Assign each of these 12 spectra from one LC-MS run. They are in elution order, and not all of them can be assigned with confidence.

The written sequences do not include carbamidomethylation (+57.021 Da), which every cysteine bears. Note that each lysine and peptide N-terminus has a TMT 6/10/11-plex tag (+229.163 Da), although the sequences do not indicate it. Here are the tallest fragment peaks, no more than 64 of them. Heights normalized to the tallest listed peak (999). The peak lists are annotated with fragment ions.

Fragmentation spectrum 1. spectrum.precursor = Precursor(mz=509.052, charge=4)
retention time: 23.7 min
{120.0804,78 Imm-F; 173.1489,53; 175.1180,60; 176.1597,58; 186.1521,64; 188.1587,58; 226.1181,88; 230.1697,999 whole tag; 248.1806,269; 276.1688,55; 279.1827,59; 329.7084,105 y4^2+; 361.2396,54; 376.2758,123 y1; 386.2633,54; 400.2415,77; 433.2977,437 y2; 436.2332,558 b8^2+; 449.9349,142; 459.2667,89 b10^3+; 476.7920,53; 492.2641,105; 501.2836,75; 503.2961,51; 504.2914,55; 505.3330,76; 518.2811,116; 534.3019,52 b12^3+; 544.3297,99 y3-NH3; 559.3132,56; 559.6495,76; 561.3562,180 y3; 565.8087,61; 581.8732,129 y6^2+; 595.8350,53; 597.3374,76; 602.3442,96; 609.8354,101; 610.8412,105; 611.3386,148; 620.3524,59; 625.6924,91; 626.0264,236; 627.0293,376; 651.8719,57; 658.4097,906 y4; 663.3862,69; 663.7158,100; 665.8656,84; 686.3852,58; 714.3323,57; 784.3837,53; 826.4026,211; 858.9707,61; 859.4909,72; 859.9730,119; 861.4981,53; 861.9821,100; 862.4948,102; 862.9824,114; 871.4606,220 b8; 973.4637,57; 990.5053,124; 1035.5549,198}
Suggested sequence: GGR(+28.03)GGGGDFKPQGK
Assignment confidence: 35%
Measured neutral mass: 2032.179 Da

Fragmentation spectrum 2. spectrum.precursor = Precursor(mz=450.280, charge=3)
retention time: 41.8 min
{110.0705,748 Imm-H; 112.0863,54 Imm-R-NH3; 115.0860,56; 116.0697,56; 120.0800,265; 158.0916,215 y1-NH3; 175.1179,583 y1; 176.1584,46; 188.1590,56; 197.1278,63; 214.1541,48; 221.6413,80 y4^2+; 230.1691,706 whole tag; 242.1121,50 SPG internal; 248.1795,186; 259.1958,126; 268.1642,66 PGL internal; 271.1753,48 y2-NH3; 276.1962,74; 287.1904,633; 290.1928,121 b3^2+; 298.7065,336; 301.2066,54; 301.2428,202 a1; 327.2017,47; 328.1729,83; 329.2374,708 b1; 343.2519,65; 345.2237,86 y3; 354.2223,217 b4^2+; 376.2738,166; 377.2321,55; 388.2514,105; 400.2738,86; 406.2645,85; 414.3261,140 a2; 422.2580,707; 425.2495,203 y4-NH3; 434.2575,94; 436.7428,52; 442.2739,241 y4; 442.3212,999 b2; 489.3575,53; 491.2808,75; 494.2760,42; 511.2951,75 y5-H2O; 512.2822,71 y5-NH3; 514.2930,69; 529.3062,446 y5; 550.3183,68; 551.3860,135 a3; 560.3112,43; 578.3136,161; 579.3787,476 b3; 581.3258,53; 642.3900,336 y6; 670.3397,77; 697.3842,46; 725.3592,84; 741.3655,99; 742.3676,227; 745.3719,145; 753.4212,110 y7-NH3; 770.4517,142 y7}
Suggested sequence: VIHQLSPGLR
Assignment confidence: 99%
Calculated monoisotopic mass: 1347.8190 Da; Explained intensity: 60%; Measured neutral mass: 1347.818 Da; Stretches of unproven order: G8-L9

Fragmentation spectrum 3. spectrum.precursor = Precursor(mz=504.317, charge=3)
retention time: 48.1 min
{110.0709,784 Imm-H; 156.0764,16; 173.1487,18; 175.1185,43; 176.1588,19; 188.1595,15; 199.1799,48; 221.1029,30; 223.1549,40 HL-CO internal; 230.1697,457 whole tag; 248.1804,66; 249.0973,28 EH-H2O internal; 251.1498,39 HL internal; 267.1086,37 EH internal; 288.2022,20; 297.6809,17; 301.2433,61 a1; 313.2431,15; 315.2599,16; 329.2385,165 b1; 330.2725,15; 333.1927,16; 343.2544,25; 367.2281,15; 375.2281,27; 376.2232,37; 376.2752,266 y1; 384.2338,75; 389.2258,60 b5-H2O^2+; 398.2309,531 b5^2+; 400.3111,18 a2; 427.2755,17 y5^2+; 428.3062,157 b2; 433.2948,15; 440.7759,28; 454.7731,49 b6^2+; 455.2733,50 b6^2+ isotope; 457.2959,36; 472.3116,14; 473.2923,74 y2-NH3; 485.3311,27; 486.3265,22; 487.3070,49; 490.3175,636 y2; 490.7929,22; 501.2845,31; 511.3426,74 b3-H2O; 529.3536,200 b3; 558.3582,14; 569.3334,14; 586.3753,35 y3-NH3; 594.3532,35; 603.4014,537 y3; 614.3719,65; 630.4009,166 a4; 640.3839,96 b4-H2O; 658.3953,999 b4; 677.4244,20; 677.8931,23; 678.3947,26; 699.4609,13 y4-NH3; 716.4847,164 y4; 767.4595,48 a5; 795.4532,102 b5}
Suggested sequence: VVTEHLINK
Assignment confidence: 99%
Calculated monoisotopic mass: 1509.9285 Da; Explained intensity: 86%; Measured neutral mass: 1509.929 Da; Stretches of unproven order: none

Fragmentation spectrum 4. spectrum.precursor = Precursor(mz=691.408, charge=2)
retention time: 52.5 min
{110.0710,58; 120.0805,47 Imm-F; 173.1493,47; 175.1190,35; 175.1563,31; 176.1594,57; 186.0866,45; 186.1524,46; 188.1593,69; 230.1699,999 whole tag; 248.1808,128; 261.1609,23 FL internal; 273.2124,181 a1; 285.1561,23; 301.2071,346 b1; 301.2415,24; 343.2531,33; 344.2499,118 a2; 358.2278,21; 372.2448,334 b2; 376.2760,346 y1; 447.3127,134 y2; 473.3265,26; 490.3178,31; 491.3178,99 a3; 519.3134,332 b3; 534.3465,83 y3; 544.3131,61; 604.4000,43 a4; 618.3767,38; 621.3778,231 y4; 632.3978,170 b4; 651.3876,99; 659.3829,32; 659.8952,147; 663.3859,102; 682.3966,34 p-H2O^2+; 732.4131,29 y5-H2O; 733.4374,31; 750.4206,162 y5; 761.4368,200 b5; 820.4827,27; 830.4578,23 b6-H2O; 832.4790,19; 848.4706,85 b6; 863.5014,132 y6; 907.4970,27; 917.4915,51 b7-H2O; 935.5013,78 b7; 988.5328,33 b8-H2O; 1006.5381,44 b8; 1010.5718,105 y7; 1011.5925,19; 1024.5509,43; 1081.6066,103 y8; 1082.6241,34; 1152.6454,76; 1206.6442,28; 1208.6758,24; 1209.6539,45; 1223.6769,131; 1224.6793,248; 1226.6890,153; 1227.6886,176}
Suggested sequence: AAFLESSAK
Assignment confidence: 99%
Calculated monoisotopic mass: 1380.8019 Da; Explained intensity: 67%; Measured neutral mass: 1380.801 Da; Stretches of unproven order: none

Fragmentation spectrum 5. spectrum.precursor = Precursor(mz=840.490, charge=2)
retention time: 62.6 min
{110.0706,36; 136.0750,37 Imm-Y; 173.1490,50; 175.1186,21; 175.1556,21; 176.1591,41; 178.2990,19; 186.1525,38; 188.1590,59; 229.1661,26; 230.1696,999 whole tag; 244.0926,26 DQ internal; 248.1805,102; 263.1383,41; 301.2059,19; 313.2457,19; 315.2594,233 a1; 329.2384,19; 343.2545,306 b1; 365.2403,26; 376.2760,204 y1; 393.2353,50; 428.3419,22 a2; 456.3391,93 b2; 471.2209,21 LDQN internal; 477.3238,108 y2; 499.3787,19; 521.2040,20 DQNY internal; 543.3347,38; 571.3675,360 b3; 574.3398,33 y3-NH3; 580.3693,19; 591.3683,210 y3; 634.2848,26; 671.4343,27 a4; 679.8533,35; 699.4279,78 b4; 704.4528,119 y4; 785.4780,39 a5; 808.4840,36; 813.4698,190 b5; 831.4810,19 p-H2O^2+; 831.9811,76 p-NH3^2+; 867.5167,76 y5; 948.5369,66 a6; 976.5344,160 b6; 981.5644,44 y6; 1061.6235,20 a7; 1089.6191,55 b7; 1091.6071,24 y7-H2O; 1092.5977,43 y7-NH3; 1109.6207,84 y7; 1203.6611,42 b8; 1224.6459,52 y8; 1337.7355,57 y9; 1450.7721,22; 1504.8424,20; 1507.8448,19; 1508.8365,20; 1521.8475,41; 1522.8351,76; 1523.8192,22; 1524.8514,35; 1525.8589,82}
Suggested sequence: ILDQNYINTK
Assignment confidence: 99%
Calculated monoisotopic mass: 1678.9660 Da; Explained intensity: 78%; Measured neutral mass: 1678.965 Da; Stretches of unproven order: none

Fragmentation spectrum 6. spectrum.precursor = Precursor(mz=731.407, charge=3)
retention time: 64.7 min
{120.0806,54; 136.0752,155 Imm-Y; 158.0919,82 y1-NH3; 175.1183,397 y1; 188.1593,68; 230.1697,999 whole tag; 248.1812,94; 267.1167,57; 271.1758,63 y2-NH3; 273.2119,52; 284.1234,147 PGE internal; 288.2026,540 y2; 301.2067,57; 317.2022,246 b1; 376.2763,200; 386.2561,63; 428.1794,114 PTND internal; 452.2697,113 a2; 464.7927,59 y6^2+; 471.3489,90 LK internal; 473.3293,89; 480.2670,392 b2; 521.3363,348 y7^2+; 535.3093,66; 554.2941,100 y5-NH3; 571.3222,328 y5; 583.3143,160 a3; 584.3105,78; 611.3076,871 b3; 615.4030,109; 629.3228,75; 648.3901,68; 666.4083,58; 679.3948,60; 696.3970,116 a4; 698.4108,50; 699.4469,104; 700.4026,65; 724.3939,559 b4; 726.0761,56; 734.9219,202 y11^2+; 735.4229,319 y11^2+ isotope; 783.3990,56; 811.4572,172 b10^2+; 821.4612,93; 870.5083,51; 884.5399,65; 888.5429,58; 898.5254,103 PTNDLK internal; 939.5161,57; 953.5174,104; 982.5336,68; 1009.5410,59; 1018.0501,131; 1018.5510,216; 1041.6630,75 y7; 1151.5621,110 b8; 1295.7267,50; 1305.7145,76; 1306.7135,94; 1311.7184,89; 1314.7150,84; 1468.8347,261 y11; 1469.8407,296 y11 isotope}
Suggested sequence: SYMIPTNDLKPGELR
Assignment confidence: 99%
Calculated monoisotopic mass: 2191.2077 Da; Explained intensity: 72%; Measured neutral mass: 2191.199 Da; Stretches of unproven order: P5-D8, P11-E13

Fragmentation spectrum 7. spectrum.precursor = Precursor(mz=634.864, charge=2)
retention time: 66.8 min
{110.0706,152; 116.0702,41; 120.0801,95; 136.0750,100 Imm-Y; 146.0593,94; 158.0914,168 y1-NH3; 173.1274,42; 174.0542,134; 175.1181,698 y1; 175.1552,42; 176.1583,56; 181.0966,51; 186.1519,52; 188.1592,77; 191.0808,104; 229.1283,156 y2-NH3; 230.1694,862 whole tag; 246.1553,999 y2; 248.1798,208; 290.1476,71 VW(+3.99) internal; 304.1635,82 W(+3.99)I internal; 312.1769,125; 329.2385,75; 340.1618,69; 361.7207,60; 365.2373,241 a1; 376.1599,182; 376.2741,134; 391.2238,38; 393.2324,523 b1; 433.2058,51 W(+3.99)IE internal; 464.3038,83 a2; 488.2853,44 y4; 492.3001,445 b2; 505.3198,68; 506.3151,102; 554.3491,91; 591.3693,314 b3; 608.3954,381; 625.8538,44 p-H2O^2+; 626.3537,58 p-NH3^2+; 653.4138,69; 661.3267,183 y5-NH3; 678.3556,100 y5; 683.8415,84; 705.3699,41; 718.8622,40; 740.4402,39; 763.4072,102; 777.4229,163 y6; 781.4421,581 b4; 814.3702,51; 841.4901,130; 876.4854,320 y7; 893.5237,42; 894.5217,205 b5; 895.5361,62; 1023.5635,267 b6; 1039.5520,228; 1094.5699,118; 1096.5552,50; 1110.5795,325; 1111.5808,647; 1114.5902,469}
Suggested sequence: YVVW(+3.99)IEAR
Assignment confidence: 90%
Calculated monoisotopic mass: 1267.7128 Da; Explained intensity: 58%; Measured neutral mass: 1267.713 Da; Stretches of unproven order: none

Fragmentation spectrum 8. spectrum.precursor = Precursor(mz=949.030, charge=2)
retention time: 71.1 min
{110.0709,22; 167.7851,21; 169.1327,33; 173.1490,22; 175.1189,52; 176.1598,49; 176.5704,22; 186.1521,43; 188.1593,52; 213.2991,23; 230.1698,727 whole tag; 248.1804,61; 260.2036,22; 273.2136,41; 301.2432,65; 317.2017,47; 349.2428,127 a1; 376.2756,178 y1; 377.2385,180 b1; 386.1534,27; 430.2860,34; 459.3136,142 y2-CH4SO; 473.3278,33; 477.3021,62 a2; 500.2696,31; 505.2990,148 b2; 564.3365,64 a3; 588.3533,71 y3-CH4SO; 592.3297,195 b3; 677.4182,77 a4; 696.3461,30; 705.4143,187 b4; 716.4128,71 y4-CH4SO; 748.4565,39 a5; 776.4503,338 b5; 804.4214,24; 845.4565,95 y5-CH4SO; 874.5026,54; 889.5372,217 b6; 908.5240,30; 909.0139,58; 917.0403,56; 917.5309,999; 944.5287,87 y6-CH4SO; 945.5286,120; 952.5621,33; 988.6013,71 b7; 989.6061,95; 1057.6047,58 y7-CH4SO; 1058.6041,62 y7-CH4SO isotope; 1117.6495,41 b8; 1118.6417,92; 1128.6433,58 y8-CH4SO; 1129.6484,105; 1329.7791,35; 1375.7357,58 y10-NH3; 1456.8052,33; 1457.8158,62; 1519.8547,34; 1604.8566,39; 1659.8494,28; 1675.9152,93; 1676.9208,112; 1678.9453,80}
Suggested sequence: FQSLAIVEQEM(+15.99)K
Assignment confidence: 99%
Calculated monoisotopic mass: 1896.0432 Da; Explained intensity: 54%; Measured neutral mass: 1896.045 Da; Stretches of unproven order: Q9-M11

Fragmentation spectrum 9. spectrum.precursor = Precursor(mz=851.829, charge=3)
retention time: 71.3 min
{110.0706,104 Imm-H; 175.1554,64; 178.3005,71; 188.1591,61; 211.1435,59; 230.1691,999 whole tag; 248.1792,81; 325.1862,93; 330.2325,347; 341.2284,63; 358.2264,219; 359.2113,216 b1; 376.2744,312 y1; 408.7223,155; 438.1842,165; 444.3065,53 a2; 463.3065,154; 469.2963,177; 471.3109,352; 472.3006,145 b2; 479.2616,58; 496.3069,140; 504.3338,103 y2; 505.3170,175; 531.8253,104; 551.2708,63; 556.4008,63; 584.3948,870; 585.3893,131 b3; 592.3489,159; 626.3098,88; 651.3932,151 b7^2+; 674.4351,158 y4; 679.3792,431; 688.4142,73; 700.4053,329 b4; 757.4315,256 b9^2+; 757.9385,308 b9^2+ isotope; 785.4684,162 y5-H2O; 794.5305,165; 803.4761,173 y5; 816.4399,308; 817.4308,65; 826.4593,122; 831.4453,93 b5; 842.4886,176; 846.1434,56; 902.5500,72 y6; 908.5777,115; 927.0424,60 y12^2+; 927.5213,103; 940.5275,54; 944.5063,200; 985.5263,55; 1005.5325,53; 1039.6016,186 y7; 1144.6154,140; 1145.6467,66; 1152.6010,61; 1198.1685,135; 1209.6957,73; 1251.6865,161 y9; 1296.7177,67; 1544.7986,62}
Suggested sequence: EIIDMIKPDHVEGIQK isolated at M+1
Assignment confidence: 99%
Calculated monoisotopic mass: 2551.4652 Da; Explained intensity: 40%; Measured neutral mass: 2552.465 Da (M+1 peak); Stretches of unproven order: I6-K7, P8-D9, G13-I14

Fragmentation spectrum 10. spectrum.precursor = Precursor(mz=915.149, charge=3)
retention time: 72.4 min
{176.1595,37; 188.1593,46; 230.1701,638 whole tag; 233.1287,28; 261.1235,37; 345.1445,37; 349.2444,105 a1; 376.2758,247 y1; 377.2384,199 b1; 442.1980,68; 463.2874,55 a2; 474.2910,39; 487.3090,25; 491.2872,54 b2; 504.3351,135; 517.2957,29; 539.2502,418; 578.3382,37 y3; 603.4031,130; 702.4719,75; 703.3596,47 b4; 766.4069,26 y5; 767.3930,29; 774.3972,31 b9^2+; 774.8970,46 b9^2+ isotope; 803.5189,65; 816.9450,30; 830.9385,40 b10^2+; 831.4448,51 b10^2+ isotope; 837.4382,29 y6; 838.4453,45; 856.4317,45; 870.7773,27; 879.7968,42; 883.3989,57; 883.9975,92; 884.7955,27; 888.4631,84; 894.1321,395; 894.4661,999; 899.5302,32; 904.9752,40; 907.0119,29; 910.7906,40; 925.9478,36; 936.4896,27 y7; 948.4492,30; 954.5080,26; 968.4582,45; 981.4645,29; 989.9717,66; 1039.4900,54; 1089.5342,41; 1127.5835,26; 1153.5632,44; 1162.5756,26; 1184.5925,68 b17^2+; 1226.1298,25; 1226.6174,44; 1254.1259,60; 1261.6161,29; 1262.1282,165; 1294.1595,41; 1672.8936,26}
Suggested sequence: FNPDEDKQN(+0.98)LFVAGMSDK
Assignment confidence: 75%
Could also be: FNPDEDKQ(+0.98)NLFVAGMSDK (confidence 20%)
Positional isomers that this scan does not fully resolve.
Measured neutral mass: 2742.425 Da

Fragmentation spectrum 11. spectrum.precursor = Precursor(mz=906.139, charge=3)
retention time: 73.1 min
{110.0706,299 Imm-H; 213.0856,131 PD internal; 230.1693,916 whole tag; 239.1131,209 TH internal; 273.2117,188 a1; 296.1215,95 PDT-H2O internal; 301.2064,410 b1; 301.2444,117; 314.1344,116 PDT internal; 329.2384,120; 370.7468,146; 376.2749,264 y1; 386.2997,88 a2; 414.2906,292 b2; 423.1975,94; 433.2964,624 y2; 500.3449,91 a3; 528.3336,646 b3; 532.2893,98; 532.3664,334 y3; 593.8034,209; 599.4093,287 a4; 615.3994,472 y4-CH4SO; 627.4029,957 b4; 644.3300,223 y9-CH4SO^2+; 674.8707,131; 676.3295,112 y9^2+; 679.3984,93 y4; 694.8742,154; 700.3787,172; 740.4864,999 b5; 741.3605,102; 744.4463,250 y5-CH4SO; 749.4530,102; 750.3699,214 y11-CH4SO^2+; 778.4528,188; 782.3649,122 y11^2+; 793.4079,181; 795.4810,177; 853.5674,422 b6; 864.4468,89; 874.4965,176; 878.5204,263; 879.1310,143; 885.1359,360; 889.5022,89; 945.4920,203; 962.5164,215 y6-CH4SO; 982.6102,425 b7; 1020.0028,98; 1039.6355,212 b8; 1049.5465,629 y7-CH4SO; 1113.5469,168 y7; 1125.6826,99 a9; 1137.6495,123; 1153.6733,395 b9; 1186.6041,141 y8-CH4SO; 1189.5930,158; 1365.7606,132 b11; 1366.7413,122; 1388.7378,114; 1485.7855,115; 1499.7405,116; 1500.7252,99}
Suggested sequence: AINVLLEGNPDTHSW(+31.99)EM(+15.99)VGK
Assignment confidence: 85%
Calculated monoisotopic mass: 2715.3944 Da; Explained intensity: 73%; Measured neutral mass: 2715.395 Da; Stretches of unproven order: P10-D11, T12-H13, S14-E16

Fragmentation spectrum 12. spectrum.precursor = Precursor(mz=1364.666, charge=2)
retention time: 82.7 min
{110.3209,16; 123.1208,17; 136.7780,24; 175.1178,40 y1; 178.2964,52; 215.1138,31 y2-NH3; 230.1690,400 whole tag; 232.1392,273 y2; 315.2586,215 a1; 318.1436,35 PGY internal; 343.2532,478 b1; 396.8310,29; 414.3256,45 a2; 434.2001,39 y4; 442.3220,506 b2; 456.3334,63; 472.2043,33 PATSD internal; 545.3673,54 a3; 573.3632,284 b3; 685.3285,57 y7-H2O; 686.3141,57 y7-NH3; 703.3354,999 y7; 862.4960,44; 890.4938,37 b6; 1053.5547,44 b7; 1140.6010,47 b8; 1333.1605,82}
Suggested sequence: IVMPGYYSPENM(+15.99)GLLDPATSDGR
Assignment confidence: 85%
Calculated monoisotopic mass: 2727.3087 Da; Explained intensity: 92%; Measured neutral mass: 2727.317 Da; Stretches of unproven order: P4-Y6, P9-D16, P17-T19, S20-D21

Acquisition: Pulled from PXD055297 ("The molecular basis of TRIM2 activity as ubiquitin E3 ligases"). The study's record names Homo sapiens and Mus musculus. Sample conditions: method: TMT isobaric labelling, high pH reversed-phase fractionation, nanoLC-MS/MS DDA; fraction: fraction 3. Enzyme: trypsin. Note that fragmentation was by HCD.